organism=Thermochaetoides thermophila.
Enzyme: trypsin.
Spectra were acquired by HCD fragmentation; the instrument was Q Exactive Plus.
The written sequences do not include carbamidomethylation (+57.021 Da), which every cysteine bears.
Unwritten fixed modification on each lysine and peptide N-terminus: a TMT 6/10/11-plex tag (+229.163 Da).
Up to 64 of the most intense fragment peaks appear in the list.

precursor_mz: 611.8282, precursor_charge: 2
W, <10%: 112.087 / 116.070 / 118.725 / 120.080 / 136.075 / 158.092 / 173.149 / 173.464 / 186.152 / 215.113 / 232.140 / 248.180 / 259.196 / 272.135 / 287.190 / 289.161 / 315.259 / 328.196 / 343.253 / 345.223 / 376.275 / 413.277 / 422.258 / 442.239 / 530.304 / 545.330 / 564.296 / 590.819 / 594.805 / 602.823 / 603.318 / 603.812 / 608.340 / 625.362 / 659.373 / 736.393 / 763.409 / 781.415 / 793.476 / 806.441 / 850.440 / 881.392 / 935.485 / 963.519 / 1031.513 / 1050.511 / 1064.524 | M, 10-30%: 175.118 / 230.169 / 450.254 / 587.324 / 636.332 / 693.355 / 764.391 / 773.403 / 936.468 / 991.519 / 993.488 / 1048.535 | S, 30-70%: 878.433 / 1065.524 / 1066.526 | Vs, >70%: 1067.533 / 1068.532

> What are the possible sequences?
GYWGANLGR
Estimated probability: 0.99

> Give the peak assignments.
112.087 R-NH3 immonium
136.075 Y immonium
158.092 y1-NH3
175.118 y1
215.113 y2-NH3
230.169 intact tag
232.140 y2
259.196 a1
287.190 b1
328.196 y3-NH3
345.223 y3
422.258 a2
442.239 y4-NH3
450.254 b2
530.304 y5
587.324 y6
602.823 parent-H2O 2+
603.318 parent-NH3 2+
608.340 a3
636.332 b3
693.355 b4
736.393 a5
764.391 b5
773.403 y7
850.440 a6
878.433 b6
936.468 y8
963.519 a7
991.519 b7
1031.513 b8-NH3
1048.535 b8

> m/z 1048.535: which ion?
The peak at m/z 1048.535 is assigned to b8, which represents the first 8 residues (GYWGANLG), charge 1+.

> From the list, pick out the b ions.
b1, b2, b3, b4, b5, b6, b7 and b8.

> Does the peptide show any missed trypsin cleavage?
No missed cleavages.

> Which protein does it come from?
Small ribosomal subunit protein uS5 (CTHT_0047910, G0SAV4, Chaetomium thermophilum), residues 150 to 158.